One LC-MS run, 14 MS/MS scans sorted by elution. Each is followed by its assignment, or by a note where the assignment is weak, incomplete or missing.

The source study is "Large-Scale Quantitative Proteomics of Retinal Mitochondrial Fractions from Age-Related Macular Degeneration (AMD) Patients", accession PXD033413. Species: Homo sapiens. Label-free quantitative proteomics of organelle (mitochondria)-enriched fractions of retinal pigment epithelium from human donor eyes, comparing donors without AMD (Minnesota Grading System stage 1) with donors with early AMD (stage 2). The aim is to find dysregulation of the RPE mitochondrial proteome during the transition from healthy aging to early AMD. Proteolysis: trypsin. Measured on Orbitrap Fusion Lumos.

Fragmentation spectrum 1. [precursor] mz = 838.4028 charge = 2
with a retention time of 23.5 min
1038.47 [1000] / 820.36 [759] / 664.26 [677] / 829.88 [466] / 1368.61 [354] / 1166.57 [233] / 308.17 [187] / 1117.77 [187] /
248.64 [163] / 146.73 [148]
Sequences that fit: no confident match

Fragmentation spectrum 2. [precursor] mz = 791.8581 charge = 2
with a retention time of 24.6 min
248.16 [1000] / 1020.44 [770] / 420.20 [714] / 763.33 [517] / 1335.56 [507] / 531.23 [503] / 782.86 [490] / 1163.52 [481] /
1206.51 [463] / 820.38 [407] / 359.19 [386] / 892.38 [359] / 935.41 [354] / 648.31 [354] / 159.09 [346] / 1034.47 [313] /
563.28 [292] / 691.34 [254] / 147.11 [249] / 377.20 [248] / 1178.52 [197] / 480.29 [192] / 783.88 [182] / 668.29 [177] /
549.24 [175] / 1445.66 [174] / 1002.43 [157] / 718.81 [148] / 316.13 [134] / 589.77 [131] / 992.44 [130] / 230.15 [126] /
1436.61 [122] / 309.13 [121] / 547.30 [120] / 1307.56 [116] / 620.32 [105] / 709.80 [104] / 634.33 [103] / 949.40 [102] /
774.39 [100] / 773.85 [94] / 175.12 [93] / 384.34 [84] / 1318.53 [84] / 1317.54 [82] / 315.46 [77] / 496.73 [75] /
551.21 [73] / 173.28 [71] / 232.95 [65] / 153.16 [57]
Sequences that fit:
1. HD[-18.0106]GKEVDEGAWETK (0.85)
2. anything else (0.15)
Molecular formula: C68H99N19O25
Organism: Homo sapiens
Order not fixed by the main ion series: D2-K4
Matched peaks: 248.16 is y2 | 1020.44 is b10 | 420.20 is b4 | 763.33 is b7 | 1335.56 is b12 | 531.23 is b5-H2O | 782.86 is precursor-H2O^2+ | 1163.52 is y10 | 1206.51 is b11 | 820.38 is y7 | 359.19 is y3-H2O | 892.38 is b8 | 935.41 is y8 | 648.31 is b6 | 159.09 is immonium W | 1034.47 is y9 | 563.28 is y4 | 691.34 is y6 | 147.11 is y1 | 377.20 is y3 | 1178.52 is a11 | 668.29 is b12^2+ | 549.24 is b5 | 1445.66 is y13 | 1002.43 is b10-H2O | 718.81 is b13^2+ | 992.44 is a10 | 230.15 is y2-H2O | 1436.61 is b13 | 1307.56 is a12 | 620.32 is a6 | 709.80 is b13-H2O^2+ | 949.40 is b9 | 1318.53 is b12-NH3 | 1317.54 is b12-H2O

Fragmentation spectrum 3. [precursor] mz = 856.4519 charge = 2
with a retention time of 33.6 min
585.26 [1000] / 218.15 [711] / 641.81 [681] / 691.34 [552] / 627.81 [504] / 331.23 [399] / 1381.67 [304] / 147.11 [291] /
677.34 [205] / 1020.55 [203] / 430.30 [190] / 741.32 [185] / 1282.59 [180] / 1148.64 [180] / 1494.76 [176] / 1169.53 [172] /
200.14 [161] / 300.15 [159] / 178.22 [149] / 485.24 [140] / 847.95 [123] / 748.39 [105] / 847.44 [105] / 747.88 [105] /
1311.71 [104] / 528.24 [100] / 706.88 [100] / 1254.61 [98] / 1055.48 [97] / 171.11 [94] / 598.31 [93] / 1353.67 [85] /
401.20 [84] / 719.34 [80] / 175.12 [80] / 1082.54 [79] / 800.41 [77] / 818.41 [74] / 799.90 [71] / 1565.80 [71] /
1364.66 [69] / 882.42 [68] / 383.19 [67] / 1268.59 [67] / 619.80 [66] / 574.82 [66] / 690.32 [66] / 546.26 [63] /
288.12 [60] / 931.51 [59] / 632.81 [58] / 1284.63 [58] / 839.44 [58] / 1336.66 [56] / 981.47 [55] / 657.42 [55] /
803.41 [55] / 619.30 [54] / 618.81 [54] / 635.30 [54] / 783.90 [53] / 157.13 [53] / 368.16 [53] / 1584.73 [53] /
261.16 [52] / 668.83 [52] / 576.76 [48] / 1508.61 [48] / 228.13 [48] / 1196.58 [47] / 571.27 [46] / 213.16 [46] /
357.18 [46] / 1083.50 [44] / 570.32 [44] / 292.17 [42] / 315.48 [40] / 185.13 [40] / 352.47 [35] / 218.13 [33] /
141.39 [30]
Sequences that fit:
1. LGETYKD[-18.0106]HENIVIAK (0.80)
2. LGETYKDHE[-18.0106]NIVIAK (0.10)
The peaks do not settle the modification site.
Organism: Homo sapiens
Matched peaks, assuming the first: 585.26 is b10^2+ | 218.15 is y2 | 641.81 is b11^2+ | 691.34 is b12^2+ | 331.23 is y3 | 1381.67 is b12 | 147.11 is y1 | 1020.55 is y9 | 430.30 is y4 | 1282.59 is b11 | 1148.64 is y10 | 1494.76 is b13 | 1169.53 is b10 | 200.14 is y2-H2O | 300.15 is b3 | 847.95 is precursor-NH3^2+ | 748.39 is b13^2+ isotope | 847.44 is precursor-H2O^2+ | 747.88 is b13^2+ | 1311.71 is y11 | 528.24 is b9^2+ | 706.88 is y12^2+ | 1254.61 is a11 | 1055.48 is b9 | 171.11 is b2 | 1353.67 is a12 | 401.20 is b4 | 799.90 is y14^2+ | 1565.80 is b14 | 1364.66 is b12-NH3 | 383.19 is b4-H2O | 574.82 is y10^2+ | 546.26 is b5-H2O | 288.12 is GET internal | 632.81 is b11-H2O^2+ | 657.42 is y6 | 157.13 is IA-CO internal | 228.13 is NI internal | 213.16 is IV internal | 357.18 is ENI internal | 292.17 is YK internal | 185.13 is IA internal

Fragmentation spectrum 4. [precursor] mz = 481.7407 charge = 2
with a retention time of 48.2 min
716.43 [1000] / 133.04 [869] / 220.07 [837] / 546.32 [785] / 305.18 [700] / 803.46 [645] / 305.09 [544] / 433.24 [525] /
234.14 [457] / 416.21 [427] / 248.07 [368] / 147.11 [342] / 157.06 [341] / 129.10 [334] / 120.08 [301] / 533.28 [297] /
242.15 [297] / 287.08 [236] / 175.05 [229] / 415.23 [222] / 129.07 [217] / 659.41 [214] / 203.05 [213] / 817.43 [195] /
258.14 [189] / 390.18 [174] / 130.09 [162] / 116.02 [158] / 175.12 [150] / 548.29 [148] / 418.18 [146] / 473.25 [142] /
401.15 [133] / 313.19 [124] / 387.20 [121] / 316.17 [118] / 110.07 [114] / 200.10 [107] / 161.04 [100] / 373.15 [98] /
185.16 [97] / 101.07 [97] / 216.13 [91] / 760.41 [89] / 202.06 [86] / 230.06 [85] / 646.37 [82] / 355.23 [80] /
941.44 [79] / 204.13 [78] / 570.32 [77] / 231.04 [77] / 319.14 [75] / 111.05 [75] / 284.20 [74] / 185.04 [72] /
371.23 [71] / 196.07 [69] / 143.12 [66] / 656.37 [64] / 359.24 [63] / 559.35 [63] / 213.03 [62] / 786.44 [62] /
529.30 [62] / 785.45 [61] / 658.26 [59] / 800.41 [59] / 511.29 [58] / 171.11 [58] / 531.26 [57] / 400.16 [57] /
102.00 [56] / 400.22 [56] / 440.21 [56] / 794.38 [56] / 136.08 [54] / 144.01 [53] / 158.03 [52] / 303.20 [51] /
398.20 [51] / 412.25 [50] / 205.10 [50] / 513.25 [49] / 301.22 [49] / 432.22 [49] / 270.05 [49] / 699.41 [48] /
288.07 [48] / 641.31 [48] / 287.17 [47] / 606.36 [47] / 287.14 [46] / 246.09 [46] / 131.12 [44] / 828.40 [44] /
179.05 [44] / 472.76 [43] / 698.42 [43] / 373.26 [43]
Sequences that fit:
1. VN[-17.0265]FAMNVGK (0.25)
2. VNFAMN[-17.0265]VGK (0.15)
3. anything else (0.60)
The peaks do not settle the modification site.
Matched peaks, assuming the first: 147.11 is y1 | 129.10 is y1-H2O | 120.08 is immonium F | 130.09 is y1-NH3 | 548.29 is y5 | 316.17 is a3 | 204.13 is y2 | 531.26 is y5-NH3 | 400.22 is y4-NH3 | 303.20 is y3

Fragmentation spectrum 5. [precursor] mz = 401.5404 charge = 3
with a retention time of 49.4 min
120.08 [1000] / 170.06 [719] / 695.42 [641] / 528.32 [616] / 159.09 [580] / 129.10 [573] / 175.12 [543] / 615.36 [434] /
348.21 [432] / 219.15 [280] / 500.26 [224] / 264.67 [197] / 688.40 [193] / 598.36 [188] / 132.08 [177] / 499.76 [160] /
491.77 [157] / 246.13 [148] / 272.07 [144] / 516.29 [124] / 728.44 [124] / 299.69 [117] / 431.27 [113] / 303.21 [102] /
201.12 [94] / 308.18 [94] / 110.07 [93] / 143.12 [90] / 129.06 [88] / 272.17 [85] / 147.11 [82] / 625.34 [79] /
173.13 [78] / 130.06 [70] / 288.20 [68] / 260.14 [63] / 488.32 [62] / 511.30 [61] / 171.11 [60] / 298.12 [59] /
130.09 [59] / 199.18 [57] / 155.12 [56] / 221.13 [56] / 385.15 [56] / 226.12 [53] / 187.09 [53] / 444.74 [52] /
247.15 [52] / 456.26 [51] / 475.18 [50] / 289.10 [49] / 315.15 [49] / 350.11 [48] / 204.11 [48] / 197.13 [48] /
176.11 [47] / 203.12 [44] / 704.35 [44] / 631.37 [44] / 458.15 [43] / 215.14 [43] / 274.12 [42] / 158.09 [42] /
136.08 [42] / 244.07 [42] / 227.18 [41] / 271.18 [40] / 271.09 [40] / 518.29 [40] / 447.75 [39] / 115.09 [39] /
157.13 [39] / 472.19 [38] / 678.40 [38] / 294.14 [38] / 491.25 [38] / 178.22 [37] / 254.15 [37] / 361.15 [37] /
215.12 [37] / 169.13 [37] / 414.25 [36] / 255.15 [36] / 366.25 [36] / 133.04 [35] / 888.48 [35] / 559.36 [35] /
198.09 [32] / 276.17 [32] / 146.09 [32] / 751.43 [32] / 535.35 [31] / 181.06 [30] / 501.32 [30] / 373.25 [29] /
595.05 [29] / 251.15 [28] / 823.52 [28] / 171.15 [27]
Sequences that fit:
1. WQC[+57.0215]LSPQKR (0.99)
Molecular formula: C52H83N17O14S
Organism: Homo sapiens
Order not fixed by the main ion series: W1-Q2
Matched peaks: 528.32 is y4 | 159.09 is immonium W | 175.12 is y1 | 615.36 is y5 | 500.26 is y8-NH3^2+ | 264.67 is y4^2+ | 499.76 is y8-H2O^2+ | 728.44 is y6 | 431.27 is y3 | 303.21 is y2 | 308.18 is y5^2+ | 511.30 is y4-NH3 | 298.12 is b2-NH3 | 444.74 is y7^2+ | 475.18 is b3 | 315.15 is b2 | 458.15 is b3-NH3 | 158.09 is y1-NH3 | 361.15 is C[+57.0215]LS internal | 414.25 is y3-NH3 | 133.04 is immonium C(cam) | 888.48 is y7

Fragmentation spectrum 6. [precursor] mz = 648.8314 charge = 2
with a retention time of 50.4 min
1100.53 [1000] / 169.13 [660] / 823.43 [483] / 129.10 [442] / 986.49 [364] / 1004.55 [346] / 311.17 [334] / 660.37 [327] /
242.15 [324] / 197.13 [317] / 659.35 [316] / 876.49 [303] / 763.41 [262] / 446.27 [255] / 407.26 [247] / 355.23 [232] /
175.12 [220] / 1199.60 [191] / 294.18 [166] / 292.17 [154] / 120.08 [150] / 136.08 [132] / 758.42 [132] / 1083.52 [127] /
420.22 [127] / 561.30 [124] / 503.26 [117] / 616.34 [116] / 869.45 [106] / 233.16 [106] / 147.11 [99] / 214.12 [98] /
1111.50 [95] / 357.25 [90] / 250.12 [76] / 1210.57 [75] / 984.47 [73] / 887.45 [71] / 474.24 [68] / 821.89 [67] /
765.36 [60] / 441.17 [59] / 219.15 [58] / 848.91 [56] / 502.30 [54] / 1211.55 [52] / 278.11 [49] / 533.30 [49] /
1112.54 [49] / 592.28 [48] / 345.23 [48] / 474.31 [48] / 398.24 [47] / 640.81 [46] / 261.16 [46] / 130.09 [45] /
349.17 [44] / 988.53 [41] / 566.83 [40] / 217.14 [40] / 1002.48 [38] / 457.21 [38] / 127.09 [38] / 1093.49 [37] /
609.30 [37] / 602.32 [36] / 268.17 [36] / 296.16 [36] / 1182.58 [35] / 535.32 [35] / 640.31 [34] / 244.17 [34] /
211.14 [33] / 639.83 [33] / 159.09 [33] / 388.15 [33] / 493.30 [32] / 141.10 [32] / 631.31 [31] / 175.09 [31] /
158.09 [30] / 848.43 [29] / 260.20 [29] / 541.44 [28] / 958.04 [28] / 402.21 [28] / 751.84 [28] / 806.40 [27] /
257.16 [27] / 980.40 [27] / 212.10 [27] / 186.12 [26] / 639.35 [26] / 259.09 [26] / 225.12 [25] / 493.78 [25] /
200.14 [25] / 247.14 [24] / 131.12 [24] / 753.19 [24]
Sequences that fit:
1. PVNYYVDTAVR (0.99)
Molecular formula: C59H89N15O18
Organism: Homo sapiens
Order not fixed by the main ion series: A9-V10
Matched peaks: 1100.53 is y9 | 169.13 is a2 | 823.43 is y7 | 986.49 is y8 | 311.17 is b3 | 660.37 is y6 | 197.13 is b2 | 446.27 is y4 | 175.12 is y1 | 1199.60 is y10 | 136.08 is immonium Y | 1083.52 is y9-NH3 | 561.30 is y5 | 214.12 is VN internal | 250.12 is NY-CO internal | 474.24 is b4 | 278.11 is NY internal | 345.23 is y3 | 640.81 is precursor-NH3^2+ isotope | 457.21 is b4-NH3 | 1182.58 is y10-NH3 | 640.31 is precursor-NH3^2+ | 639.83 is precursor-H2O^2+ | 158.09 is y1-NH3 | 806.40 is y7-NH3 | 257.16 is y2-NH3 | 186.12 is VN-CO internal

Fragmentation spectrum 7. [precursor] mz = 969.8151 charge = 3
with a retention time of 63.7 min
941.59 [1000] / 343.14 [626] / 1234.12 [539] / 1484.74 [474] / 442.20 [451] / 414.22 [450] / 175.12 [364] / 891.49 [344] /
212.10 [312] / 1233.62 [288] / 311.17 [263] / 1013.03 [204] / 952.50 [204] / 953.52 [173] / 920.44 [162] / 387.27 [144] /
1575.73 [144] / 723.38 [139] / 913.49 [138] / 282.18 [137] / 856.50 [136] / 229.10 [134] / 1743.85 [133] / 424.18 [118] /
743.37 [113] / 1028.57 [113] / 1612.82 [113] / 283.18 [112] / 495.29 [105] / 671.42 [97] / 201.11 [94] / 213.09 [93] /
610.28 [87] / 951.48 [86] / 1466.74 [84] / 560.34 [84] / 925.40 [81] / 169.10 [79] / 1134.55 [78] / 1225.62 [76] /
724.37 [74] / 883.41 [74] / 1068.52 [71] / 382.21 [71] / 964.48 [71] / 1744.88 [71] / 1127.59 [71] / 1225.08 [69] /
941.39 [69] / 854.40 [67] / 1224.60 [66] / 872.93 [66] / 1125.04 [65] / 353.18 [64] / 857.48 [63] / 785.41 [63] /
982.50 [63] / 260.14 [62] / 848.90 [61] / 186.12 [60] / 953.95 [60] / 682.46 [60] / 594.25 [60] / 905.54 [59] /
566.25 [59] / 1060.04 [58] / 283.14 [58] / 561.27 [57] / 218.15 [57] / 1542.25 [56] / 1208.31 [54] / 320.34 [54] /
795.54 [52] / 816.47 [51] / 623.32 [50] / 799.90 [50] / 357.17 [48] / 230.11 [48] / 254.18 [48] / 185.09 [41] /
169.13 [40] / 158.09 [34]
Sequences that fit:
1. MPNVPN[+0.9840]TQPAIMKPTEEHPAYTQIAK (0.95)
Molecular formula: C128H203N33O40S2
Organism: Homo sapiens
Order not fixed by the main ion series: M1-P2, P5-N6, T7-Q8, P9-I11, P14-H18, P19-Y21, Q23-I24, A25-K26
Matched peaks: 343.14 is b3 | 1234.12 is y22^2+ isotope | 1484.74 is y13 | 442.20 is b4 | 414.22 is a4 | 891.49 is y8 | 1233.62 is y22^2+ | 311.17 is PNV internal | 1013.03 is y18^2+ | 282.18 is PAI internal | 229.10 is b2 | 1743.85 is y15 | 1612.82 is y14 | 201.11 is a2 | 610.28 is PN[+0.9840]TQPA internal | 1466.74 is y13-H2O | 560.34 is y5 | 883.41 is b8 | 1127.59 is y20^2+ | 1225.08 is b22^2+ | 1224.60 is y22-H2O^2+ | 594.25 is PTEEH internal | 561.27 is PAYTQ internal | 218.15 is y2

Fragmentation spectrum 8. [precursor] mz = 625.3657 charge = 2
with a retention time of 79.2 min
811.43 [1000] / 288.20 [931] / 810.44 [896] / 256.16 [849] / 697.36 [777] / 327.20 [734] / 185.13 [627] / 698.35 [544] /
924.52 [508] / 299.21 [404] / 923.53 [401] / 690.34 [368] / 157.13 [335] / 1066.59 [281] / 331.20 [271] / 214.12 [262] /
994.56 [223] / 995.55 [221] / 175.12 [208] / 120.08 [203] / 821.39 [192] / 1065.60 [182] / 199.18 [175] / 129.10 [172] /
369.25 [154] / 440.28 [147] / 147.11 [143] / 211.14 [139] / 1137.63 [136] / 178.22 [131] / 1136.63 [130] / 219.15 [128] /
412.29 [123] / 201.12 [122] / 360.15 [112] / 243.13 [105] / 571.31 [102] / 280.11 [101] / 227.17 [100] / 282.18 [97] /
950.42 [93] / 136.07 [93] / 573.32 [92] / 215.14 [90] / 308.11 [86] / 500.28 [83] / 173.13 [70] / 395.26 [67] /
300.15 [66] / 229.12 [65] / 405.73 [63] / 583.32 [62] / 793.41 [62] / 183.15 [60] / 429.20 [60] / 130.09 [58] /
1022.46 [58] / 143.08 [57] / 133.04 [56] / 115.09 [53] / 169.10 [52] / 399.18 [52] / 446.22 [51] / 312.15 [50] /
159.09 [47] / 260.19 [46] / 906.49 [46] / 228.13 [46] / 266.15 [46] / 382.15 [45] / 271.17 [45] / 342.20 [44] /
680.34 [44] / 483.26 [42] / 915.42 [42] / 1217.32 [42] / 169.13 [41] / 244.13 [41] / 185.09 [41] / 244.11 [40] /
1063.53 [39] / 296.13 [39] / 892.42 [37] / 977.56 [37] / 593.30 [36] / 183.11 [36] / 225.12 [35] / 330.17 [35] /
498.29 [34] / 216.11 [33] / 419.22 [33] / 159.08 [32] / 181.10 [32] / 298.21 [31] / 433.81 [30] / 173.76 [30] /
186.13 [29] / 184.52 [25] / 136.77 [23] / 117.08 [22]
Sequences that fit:
1. IAAAILNT[-18.0106]PDLR (0.90)
Molecular formula: C56H96N16O16
Organism: Homo sapiens
Order not fixed by the main ion series: P9-D10
Matched peaks: 288.20 is y2 | 810.44 is y7 | 256.16 is b3 | 697.36 is y6 | 327.20 is b4 | 185.13 is b2 | 299.21 is a4 | 923.53 is y8 | 157.13 is a2 | 214.12 is AAA internal | 994.56 is y9 | 175.12 is y1 | 1065.60 is y10 | 199.18 is IL-CO internal | 369.25 is AAIL internal | 440.28 is b5 | 1137.63 is y11 isotope | 1136.63 is y11 | 412.29 is a5 | 201.12 is DL-CO internal | 227.17 is IL internal | 500.28 is y4 | 229.12 is DL internal | 405.73 is y7^2+ | 583.32 is y5 | 793.41 is y7-NH3 | 143.08 is AA internal | 115.09 is AA-CO internal | 906.49 is y8-NH3 | 228.13 is LN internal | 271.17 is y2-NH3 | 680.34 is y6-NH3 | 483.26 is y4-NH3 | 181.10 is T[-18.0106]P internal | 298.21 is AIL internal | 186.13 is b2 isotope

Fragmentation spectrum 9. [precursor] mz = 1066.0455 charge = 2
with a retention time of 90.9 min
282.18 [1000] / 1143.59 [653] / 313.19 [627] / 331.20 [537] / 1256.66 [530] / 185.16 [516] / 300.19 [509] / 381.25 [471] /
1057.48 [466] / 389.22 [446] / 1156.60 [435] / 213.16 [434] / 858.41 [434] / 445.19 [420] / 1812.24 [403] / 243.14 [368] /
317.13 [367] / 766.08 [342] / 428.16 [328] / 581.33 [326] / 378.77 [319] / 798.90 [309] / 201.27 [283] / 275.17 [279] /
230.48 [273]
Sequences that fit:
1. VLSVC[+57.0215]SSNKPAIVEAGGMQAL (0.90)
Molecular formula: C90H155N25O30S2
Organism: Homo sapiens
Order not fixed by the main ion series: V1-L2, V4-K9, P10-A11, V13-M18, Q19-L21
Matched peaks: 282.18 is b3-H2O | 1143.59 is b11 | 313.19 is y3-H2O | 331.20 is y3 | 1256.66 is b12 | 185.16 is a2 | 300.19 is b3 | 381.25 is b4-H2O | 1156.60 is y12 | 213.16 is b2 | 317.13 is GMQ internal | 581.33 is PAIVEA internal

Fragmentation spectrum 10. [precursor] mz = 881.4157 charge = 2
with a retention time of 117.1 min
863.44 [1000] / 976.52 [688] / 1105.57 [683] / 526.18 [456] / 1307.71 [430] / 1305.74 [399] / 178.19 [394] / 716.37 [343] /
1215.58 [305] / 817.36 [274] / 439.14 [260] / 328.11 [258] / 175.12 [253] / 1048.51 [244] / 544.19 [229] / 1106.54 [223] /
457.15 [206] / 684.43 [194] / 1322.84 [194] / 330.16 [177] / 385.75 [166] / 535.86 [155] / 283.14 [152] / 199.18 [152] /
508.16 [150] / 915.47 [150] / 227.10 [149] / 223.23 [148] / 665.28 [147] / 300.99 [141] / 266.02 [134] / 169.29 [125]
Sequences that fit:
1. [-18.0106]-EDTESLEIFQNEVAR (0.70)
2. anything else (0.30)
Matched peaks: 863.44 is y7 | 976.52 is y8 | 1105.57 is y9 | 526.18 is b5-H2O | 716.37 is y6 | 439.14 is b4-H2O | 328.11 is b3 | 175.12 is y1 | 544.19 is b5 | 457.15 is b4 | 330.16 is ESL internal

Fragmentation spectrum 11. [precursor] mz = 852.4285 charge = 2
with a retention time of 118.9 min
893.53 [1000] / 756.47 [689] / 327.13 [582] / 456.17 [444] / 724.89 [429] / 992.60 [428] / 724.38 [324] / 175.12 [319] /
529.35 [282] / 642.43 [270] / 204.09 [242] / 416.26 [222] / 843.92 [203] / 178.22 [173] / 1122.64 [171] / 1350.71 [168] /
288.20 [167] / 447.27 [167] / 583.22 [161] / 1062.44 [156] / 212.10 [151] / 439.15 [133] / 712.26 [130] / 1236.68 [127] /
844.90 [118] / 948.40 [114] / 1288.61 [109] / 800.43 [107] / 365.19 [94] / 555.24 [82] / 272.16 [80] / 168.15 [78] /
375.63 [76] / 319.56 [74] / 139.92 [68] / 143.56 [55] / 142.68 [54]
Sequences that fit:
1. C[+39.9949]LPNDEVHNLIQLR (0.75)
2. anything else (0.25)
Matched peaks: 893.53 is y7 | 756.47 is y6 | 327.13 is PND internal | 456.17 is PNDE internal | 724.89 is y12^2+ isotope | 992.60 is y8 | 724.38 is y12^2+ | 175.12 is y1 | 529.35 is y4 | 642.43 is y5 | 416.26 is y3 | 843.92 is precursor-NH3^2+ | 1350.71 is y11 | 288.20 is y2 | 447.27 is y7^2+ | 583.22 is b5 | 1062.44 is b9 | 212.10 is PN internal | 712.26 is b6 | 1236.68 is y10 | 1288.61 is b11 | 365.19 is HNL internal

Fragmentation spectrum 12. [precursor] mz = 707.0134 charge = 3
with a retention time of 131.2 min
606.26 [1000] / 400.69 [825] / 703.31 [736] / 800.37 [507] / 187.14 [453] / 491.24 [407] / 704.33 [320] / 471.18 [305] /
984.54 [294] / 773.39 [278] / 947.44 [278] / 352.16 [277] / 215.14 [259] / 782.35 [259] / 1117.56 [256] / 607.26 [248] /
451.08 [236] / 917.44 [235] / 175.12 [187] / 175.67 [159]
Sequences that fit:
1. TLMSAEANLAGLFPPN[+0.9840]GMQR (0.90)
Molecular formula: C91H147N25O29S2
Organism: Homo sapiens
Order not fixed by the main ion series: T1-L2, M3-A7, N8-A10, G11-L12, G17-Q19
Matched peaks: 606.26 is y5 | 400.69 is y7^2+ | 703.31 is y6 | 800.37 is y7 | 187.14 is a2 | 491.24 is y4 | 704.33 is b7 | 947.44 is y8 | 352.16 is y6^2+ | 215.14 is b2 | 1117.56 is y10 | 175.12 is y1

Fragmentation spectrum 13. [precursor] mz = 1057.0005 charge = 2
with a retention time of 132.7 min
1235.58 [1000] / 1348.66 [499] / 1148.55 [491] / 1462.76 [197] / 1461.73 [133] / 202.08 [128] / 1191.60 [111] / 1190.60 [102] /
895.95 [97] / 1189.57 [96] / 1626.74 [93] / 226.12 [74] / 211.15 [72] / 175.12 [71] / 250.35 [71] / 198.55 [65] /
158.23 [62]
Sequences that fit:
1. SNFDSTLISPNS[+27.9949]VFSQWR (0.20)
2. SNFDSTLISPNSVFS[+27.9949]QWR (0.20)
3. anything else (0.60)
The peaks do not settle the modification site.
Matched peaks, assuming the first: 1235.58 is y10 | 1348.66 is y11 | 1148.55 is y9 | 202.08 is b2 | 175.12 is y1

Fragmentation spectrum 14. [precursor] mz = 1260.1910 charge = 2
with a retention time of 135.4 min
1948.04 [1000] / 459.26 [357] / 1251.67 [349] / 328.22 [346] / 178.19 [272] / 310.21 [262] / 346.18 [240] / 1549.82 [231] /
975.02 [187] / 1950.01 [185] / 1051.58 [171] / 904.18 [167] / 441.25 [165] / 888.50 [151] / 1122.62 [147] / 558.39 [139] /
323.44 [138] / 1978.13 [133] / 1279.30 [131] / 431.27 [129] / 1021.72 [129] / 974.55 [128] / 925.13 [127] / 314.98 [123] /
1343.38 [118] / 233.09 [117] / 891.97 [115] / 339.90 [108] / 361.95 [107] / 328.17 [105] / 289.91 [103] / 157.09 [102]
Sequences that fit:
1. IITMLPTSINAIEAYSGAN[+0.9840]GILKK (0.85)
2. anything else (0.15)
Molecular formula: C113H191N27O35S
Organism: Homo sapiens
Order not fixed by the main ion series: I1-T3, P6-I9, N10-I12, S16-N19, G20-K24
Matched peaks: 1948.04 is y19 | 459.26 is b4 | 1251.67 is y12 | 328.22 is b3 | 310.21 is b3-H2O | 346.18 is ITM internal | 1549.82 is y15 | 1051.58 is y10 | 441.25 is b4-H2O | 888.50 is y9 | 1122.62 is y11 | 558.39 is y5 | 431.27 is a4 | 233.09 is TM internal